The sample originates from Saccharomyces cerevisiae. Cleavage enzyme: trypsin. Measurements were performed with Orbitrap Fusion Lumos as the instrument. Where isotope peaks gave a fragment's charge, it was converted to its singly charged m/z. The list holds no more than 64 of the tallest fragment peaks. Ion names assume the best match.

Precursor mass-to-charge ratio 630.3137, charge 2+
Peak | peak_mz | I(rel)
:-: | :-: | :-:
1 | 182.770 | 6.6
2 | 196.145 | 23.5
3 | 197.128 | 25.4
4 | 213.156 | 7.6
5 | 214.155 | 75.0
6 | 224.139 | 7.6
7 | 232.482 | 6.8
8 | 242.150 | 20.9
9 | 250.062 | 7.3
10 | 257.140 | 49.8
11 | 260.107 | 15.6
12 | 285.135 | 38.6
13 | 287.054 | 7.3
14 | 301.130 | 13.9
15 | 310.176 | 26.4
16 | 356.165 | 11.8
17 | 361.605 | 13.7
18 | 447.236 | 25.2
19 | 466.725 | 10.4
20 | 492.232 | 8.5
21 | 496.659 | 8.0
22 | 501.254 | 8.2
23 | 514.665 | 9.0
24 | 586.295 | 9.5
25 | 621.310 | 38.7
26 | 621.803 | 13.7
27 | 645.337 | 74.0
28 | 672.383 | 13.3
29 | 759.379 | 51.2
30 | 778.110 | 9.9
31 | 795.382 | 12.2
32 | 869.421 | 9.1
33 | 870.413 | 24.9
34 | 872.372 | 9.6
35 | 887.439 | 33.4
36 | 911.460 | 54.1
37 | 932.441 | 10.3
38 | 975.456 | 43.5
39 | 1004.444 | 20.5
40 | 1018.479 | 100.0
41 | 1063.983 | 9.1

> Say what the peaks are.
310.176 y2+ +YK, 447.236 y3+ +H, 645.337 y5+ +PT, 759.379 y6+ +N, 887.439 y7+ +Q, 1018.479 y8+ +M, 242.150 b2+ +QI, 501.254 b4+ +MQ, 869.421 y7-H2O+, 870.413 y7-NH3+, 224.139 b2-H2O+, 356.165 b3-NH3+, 795.382 b7-H2O+, 932.441 b8-H2O+, 466.725 b8-H2O++, 214.155 a2+, 621.310 p-H2O++, 621.803 p-NH3++, 260.107 internal MQ, 301.130 internal HY

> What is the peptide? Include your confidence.
QIMQNPTHYK, 0.99

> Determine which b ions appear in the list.
b2 and b4.

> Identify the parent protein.
Small ribosomal subunit protein uS13A (RPS18A, P0CX55), residues 71 to 80.

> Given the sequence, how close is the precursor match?
The error is 0.0 ppm, given a calculated m/z of 630.3137.

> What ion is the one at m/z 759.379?
The peak at m/z 759.379 is y6+: the last 6 residues (NPTHYK), charge 1+.